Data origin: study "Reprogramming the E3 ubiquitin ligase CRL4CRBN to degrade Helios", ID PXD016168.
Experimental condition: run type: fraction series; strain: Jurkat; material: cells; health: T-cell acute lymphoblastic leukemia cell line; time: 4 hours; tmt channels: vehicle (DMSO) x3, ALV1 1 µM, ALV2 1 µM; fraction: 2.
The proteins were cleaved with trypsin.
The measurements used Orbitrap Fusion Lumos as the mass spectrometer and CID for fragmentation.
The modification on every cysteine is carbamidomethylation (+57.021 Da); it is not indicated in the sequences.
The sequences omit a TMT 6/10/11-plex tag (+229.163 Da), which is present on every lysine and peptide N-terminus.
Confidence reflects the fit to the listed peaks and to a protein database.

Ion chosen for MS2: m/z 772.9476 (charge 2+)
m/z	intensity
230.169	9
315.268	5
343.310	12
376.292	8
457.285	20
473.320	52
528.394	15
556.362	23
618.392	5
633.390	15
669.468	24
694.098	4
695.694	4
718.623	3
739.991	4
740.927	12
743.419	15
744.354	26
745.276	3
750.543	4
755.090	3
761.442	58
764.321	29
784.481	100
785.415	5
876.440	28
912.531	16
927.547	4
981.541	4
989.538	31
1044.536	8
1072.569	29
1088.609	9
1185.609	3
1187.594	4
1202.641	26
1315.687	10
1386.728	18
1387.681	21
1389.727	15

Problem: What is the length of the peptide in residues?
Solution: It contains 9 residues.

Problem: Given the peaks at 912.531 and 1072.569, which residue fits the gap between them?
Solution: With a residue mass of 160.031, cysteine (C) with carbamidomethylation matches the gap of 160.038.

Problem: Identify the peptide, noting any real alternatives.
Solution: LNVLDQCPK (near certain)

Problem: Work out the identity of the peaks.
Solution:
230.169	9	tag ion
315.268	5	a1
343.310	12	?
376.292	8	?
457.285	20	b2
473.320	52	y2
528.394	15	?
556.362	23	b3
618.392	5	?
633.390	15	?
669.468	24	b4
694.098	4	?
695.694	4	?
718.623	3	?
739.991	4	?
740.927	12	?
743.419	15	y4-H2O
744.354	26	?
745.276	3	?
750.543	4	?
755.090	3	?
761.442	58	y4
764.321	29	?
784.481	100	b5
785.415	5	?
876.440	28	y5
912.531	16	b6
927.547	4	?
981.541	4	?
989.538	31	y6
1044.536	8	?
1072.569	29	b7
1088.609	9	y7
1185.609	3	y8-NH3
1187.594	4	?
1202.641	26	y8
1315.687	10	?
1386.728	18	?
1387.681	21	?
1389.727	15	?

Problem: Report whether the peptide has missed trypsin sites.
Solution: Zero.

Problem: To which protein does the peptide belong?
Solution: Eukaryotic translation initiation factor 4 gamma 2 (EIF4G2, P78344), residues 623 to 631.

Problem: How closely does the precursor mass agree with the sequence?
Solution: Using the theoretical m/z of 772.9472, one obtains an error of +0.6 ppm.